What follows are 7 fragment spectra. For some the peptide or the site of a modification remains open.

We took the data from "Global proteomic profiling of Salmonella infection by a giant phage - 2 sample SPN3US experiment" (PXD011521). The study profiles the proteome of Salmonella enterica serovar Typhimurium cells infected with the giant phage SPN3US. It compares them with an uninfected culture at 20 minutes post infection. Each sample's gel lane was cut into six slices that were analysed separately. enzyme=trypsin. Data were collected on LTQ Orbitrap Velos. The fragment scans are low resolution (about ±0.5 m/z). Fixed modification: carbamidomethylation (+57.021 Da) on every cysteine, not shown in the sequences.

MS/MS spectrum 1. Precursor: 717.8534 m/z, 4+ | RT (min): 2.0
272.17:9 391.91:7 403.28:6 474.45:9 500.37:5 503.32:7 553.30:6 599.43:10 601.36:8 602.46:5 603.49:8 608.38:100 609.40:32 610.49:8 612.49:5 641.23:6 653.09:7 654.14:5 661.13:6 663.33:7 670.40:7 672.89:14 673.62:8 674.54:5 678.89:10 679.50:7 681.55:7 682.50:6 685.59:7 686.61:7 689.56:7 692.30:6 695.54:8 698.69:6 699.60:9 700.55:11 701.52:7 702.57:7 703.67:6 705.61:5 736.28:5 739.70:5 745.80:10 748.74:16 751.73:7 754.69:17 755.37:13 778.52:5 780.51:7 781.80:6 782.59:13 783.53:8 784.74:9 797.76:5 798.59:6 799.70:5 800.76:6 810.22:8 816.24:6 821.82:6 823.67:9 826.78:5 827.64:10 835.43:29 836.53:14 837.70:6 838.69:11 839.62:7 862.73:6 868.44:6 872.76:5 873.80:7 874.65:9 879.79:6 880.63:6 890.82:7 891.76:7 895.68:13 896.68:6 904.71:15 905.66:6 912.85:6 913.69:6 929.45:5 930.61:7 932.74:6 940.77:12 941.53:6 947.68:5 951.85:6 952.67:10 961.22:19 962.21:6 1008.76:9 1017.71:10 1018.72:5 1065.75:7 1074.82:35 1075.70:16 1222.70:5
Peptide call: EFIQVAEEAEQDFRDLLNIPSNYK, high
Annotated peaks:
y5: 608.38
y7: 835.43
y20 3+: 784.74
b12 2+: 695.54
b15 2+: 904.71
b16 2+: 961.22
b18 2+: 1074.82
b5-H2O: 599.43
b15-H2O 2+: 895.68
b17-H2O 2+: 1008.76
y5 isotope: 609.40
y7 isotope: 836.53

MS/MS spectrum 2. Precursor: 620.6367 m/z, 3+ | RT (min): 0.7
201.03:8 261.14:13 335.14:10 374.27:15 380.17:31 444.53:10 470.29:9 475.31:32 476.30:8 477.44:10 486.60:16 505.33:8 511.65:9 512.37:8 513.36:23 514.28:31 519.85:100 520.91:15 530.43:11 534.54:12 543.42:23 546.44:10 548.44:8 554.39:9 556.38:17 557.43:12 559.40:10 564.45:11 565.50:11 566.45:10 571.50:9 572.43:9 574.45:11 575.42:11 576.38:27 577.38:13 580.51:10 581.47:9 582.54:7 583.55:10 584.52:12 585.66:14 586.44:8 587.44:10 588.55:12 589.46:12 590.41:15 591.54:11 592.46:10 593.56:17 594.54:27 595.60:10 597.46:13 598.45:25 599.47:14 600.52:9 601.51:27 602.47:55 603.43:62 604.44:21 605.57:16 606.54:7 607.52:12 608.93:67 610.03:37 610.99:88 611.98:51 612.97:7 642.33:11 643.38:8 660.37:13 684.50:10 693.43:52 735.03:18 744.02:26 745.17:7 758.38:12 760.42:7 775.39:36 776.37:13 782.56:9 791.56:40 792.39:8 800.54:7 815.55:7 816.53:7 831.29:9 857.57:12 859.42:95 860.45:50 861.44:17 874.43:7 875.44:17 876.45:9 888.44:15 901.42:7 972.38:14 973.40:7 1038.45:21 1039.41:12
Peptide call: QAAAQTASGDALDNATLNK, fairly high
Annotated peaks:
y2: 261.14
y3: 374.27
y4: 475.31
y5: 546.44
y6: 660.37
y7: 775.39
y8: 888.44
b5: 470.29
b7: 642.33
b10: 901.42
b11: 972.38
b12 2+: 543.42
b15 2+: 693.43
b16 2+: 744.02
b17 2+: 800.54
b17-H2O 2+: 791.56
b18 2+ or y18-H2O 2+: 857.57
y4 isotope: 476.30
y7 isotope: 776.37
b11 isotope: 973.40

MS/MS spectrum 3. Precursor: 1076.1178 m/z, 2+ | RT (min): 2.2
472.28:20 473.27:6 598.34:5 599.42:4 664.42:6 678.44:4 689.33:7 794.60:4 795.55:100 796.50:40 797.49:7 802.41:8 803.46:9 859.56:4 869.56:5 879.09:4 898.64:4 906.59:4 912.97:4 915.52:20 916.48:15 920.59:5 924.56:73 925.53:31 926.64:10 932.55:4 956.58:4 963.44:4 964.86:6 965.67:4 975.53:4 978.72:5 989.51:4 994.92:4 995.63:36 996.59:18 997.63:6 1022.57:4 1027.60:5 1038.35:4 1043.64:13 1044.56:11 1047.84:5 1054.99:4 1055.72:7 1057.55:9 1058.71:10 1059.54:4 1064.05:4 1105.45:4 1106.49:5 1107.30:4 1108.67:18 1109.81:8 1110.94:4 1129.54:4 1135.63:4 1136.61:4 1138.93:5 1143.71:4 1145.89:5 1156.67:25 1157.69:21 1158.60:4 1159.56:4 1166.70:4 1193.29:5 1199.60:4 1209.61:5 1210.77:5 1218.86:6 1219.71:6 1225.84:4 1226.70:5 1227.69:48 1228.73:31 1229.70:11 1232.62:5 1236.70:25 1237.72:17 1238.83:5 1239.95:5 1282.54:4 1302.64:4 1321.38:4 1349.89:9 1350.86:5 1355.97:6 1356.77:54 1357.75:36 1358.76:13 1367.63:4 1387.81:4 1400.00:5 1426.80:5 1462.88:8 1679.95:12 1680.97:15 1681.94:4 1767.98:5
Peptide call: SPIEYVLIQLAEPLLSPIR, medium; alternatively PSIEYVLIQLAEPLLSPIR, very low
Annotated peaks (first sequence):
y4: 472.28
y7: 795.55
y8: 924.56
y9: 995.63
y10: 1108.67
y11: 1236.70
y12: 1349.89
y13: 1462.88
b6: 689.33
b7: 802.41
b8: 915.52
b9: 1043.64
b10: 1156.67
b11: 1227.69
b12: 1356.77
b15: 1679.95
y8-H2O: 906.59
y11-NH3: 1219.71
b11-H2O: 1209.61
y4 isotope: 473.27
y7 isotope: 796.50
b8 isotope: 916.48
y8 isotope: 925.53
y9 isotope: 996.59
y10 isotope: 1109.81
b10 isotope: 1157.69
b11 isotope: 1228.73
y11 isotope: 1237.72
y12 isotope: 1350.86
b12 isotope: 1357.75
b15 isotope: 1680.97

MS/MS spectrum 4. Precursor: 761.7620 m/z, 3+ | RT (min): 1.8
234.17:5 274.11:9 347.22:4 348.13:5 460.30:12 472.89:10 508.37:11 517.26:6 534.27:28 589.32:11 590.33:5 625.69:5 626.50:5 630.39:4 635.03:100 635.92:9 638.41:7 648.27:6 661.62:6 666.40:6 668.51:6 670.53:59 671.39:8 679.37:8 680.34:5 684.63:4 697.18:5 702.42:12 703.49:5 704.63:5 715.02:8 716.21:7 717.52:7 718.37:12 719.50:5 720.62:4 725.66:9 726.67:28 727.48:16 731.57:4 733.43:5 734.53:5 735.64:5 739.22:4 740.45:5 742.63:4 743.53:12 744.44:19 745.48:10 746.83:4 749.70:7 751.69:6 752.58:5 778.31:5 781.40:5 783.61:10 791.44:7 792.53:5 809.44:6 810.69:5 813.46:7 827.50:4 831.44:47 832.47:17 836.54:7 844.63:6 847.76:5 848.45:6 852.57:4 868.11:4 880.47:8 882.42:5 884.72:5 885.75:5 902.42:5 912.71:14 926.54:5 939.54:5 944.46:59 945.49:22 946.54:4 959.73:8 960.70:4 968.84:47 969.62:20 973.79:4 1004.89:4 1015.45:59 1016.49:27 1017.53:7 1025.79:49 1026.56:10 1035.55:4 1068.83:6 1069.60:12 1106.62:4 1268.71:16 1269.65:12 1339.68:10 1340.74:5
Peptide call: YALPASDIIAPNLIELEILSK, high
Annotated peaks:
y2: 234.17
y3: 347.22
y4: 460.30
y5: 589.32
y6: 702.42
y7: 831.44
y11: 1268.71
y11 2+: 635.03
y14 2+: 783.61
b3: 348.13
b10: 1015.45
b10 2+: 508.37
b15 2+: 791.44
b17 2+: 912.71
b19 2+: 1025.79
y8 2+ or b9 2+: 472.89
y12 2+ or b13 2+: 670.53
y13 2+ or b14 2+: 726.67
b9 or y8: 944.46
y18 2+ or b18 2+: 968.84
b13 or y12: 1339.68
y5 isotope: 590.33
y6 isotope: 703.49
y7 isotope: 832.47
b10 isotope: 1016.49
y11 isotope: 1269.65

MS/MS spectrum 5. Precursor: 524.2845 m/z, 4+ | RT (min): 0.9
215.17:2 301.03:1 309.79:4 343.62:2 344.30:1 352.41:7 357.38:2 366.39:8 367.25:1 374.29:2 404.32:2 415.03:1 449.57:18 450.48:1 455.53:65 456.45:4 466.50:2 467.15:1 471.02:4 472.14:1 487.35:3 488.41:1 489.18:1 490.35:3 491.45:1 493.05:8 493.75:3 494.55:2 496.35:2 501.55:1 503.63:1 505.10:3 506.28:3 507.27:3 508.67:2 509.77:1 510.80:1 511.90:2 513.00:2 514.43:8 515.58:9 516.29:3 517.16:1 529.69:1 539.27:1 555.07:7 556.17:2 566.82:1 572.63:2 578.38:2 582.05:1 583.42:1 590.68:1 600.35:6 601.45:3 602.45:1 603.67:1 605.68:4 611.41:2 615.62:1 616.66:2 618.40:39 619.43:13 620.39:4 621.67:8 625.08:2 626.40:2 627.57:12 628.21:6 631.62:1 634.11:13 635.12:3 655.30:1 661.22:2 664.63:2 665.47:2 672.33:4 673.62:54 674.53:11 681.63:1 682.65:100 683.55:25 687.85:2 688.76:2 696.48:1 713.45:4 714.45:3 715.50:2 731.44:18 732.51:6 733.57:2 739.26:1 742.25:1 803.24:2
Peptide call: LTFQQLPGTGVKPDQLHSK, high
Annotated peaks:
y12 2+: 634.11
y13 2+: 682.65
y13 3+: 455.53
y14 3+: 493.05
b4: 490.35
b5: 618.40
b6: 731.44
b6 2+: 366.39
y13-H2O 2+: 673.62
b5-H2O: 600.35
y17 3+ or b12-NH3 2+: 627.57
b4 isotope: 491.45
b5 isotope: 619.43
b6 isotope: 732.51

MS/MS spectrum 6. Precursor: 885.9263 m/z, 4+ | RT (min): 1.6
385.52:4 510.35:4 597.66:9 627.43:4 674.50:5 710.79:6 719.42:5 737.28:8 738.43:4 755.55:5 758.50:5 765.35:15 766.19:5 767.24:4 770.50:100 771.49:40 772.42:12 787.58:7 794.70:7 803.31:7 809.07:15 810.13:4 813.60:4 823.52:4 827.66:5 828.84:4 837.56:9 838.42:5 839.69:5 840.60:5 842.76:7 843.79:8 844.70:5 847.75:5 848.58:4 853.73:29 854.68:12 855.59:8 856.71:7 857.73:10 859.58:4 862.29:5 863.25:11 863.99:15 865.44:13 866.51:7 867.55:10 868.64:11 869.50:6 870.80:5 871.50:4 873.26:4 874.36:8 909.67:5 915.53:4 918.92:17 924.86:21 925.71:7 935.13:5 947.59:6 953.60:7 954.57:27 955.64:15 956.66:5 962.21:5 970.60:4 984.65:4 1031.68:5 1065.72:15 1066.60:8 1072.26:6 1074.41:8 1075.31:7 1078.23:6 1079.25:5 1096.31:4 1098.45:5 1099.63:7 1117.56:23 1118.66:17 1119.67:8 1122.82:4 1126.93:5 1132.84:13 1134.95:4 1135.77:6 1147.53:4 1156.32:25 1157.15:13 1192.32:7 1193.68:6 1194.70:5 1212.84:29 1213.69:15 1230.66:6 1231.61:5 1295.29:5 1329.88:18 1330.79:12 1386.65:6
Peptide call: DKNVAVFDTAFHQTMPEESYLYALPYSLYK, high
Annotated peaks:
y6: 770.50
y8: 954.57
y9: 1117.56
y10: 1230.66
b6: 627.43
b15 2+: 853.73
b19 2+: 1074.41
b20 2+: 1156.32
b21 2+: 1212.84
b21 3+: 809.07
b22 3+: 863.25
b23 2+: 1329.88
b24 3+: 924.86
y7-H2O: 865.44
y9-H2O: 1099.63
b8-H2O: 871.50
b19-H2O 2+: 1065.72
y6 isotope: 771.49
y8 isotope: 955.64
y9 isotope: 1118.66
y10 isotope: 1231.61

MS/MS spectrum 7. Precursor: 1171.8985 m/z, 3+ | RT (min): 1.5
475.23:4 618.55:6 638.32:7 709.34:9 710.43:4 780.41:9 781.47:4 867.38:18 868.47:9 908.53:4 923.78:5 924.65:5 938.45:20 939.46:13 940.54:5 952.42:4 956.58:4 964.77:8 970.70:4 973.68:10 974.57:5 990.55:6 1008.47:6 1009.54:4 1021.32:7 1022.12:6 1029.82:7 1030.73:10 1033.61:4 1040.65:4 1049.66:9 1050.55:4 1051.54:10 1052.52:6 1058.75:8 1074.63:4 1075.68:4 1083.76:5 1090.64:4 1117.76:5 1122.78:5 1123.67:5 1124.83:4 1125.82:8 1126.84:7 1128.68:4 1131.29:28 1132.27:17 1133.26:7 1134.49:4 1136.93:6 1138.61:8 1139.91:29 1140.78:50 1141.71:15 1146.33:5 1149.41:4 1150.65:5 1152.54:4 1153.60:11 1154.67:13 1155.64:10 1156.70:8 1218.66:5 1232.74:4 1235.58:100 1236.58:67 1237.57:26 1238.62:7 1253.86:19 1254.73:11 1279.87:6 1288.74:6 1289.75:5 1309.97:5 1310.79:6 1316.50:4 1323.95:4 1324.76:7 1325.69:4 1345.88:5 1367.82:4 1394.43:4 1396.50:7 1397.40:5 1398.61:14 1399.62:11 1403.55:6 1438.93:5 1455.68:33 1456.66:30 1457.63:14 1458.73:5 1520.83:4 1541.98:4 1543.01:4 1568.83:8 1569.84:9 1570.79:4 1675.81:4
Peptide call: VNSMYQTALPHVYAVGDVIGYPSLASAAYDQGR, high
Annotated peaks:
y4: 475.23
y5: 638.32
y6: 709.34
y7: 780.41
y8: 867.38
y9: 938.45
y10: 1051.54
y11: 1138.61
y12: 1235.58
y13: 1398.61
y14: 1455.68
y15: 1568.83
y24 2+: 1253.86
b9: 1008.47
b18 2+: 973.68
b20 2+: 1058.75
b21 2+: 1139.91
b24 2+: 1288.74
b26 2+: 1367.82
b9-H2O: 990.55
b20-H2O 2+: 1049.66
b21-H2O 2+: 1131.29
y6 isotope: 710.43
y7 isotope: 781.47
y8 isotope: 868.47
y9 isotope: 939.46
b9 isotope: 1009.54
y10 isotope: 1052.52
y12 isotope: 1236.58
y13 isotope: 1399.62
y14 isotope: 1456.66